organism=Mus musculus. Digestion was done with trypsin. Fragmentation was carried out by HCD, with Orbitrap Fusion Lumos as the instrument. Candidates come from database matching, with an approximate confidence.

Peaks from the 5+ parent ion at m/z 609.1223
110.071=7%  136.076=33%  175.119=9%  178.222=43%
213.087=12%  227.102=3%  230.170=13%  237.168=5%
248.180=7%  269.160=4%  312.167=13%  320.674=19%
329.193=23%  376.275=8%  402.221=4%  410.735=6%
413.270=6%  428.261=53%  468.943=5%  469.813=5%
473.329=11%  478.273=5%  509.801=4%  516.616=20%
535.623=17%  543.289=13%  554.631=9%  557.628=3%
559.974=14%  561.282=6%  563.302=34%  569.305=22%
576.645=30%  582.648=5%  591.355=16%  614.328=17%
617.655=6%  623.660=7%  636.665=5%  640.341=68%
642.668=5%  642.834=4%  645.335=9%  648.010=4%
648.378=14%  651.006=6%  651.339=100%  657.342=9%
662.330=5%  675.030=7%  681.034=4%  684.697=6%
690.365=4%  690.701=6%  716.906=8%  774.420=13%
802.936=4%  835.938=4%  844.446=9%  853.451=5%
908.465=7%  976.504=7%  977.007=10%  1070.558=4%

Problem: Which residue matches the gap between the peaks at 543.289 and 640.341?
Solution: Taking the difference yields 97.052, in agreement with proline (P), residue mass 97.053.

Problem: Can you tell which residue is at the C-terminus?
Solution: R, that is, arginine.

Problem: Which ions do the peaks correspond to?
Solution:
* 175.12 = y1 +R
* 329.19 = y3 +PG
* 428.26 = y4 +V
* 543.29 = y5 +D
* 640.34 = y6 +P
* 320.67 = y6(2+)
* 413.27 = b3(2+) +(tmt)-K(tmt)TH
* 469.81 = b4(2+) +I
* 591.36 = b6(2+) +QD
* 648.38 = b7(2+) +N
* 716.91 = b8(2+) +H
* 478.27 = b8(3+)
* 774.42 = b9(2+) +D
* 516.62 = b9(3+)
* 802.94 = b10(2+) +G
* 535.62 = b10(3+)
* 853.45 = b11(2+) +T
* 569.31 = b11(3+)
* 623.66 = b12(3+) +Y
* 657.34 = b13(3+) +T
* 690.37 = b14(3+) +V
* 1070.56 = b15(2+) +A
* 312.17 = y3-17
* 844.45 = b11-18(2+)
* 976.50 = b13-18(2+)
* 213.09 = internal PD
* 110.07 = H immonium
* 136.08 = Y immonium
* 230.17 = whole tag
* 690.70 = b14(3+) isotope
* 977.01 = b13-18(2+) isotope

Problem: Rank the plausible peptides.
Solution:
1. (tmt)-K(tmt)THIQDNHDGTYTVAYVPDVPGR, probability 0.99